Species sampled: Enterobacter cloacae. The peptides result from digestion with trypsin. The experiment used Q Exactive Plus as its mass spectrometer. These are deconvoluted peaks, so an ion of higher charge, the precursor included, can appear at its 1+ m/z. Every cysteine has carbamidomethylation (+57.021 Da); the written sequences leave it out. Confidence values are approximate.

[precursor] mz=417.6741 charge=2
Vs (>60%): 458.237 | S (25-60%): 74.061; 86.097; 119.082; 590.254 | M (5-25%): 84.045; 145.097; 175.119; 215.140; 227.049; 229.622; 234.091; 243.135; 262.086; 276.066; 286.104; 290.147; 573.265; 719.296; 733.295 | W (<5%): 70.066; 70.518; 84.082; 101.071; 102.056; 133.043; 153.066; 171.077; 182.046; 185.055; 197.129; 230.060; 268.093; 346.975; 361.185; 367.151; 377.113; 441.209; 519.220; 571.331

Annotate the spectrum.
175.119 is y1+ +R | 290.147 is y2+ +D | 361.185 is y3+ +A | 458.237 is y4+ +P | 229.622 is y4++ | 573.265 is y5+ +D | 733.295 is y6+ +C | 367.151 is y6++ | 262.086 is b2+ +TC | 377.113 is b3+ +D | 441.209 is y4-NH3+ | 74.061 is a1+ | 234.091 is a2+ | 276.066 is int CD | 70.066 is immonium P | 133.043 is immonium C(cam)

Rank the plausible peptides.
TCDPADR [secure, 99%]